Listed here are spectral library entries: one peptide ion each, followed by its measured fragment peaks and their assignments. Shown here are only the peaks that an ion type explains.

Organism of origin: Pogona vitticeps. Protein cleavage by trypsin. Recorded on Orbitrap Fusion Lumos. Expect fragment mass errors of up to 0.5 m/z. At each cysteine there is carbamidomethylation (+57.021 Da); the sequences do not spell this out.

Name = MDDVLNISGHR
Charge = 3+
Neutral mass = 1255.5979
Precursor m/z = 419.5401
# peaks
[175.17, 26] <y1>
[312.27, 12] <y2>
[362.10, 26] <b3>
[369.24, 34] <y3>
[398.91, 19] <y7(2+)>
[401.32, 29] <b7(2+)>
[443.24, 16] <b4-H2O>
[456.26, 100] <y4>
[461.17, 14] <b4>
[569.28, 40] <y5>
[666.35, 16] <y6-NH3>
[683.41, 69] <y6>
[779.46, 21] <y7-NH3>
[796.48, 48] <y7>
Confidence in the match: almost certain

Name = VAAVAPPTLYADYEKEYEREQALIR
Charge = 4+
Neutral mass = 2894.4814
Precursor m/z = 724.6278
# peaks
[171.39, 17] <b2>
[242.43, 26] <b3>
[313.48, 20] <a4>
[341.43, 8] <b4>
[718.00, 8] <y11(2+)>
[764.35, 9] <y18(3+)>
[864.17, 21] <y13(2+)>
[921.77, 14] <y14(2+)>
[957.24, 29] <y15(2+)>
[1038.79, 48] <y16(2+)>
[1095.36, 25] <y17(2+)>
[1145.85, 31] <y18(2+)>
[1185.36, 11] <y19-H2O(2+)>
[1194.45, 100] <y19(2+)>
[1242.87, 40] <y20(2+)>
[1278.42, 10] <y21(2+)>
Confidence in the match: almost certain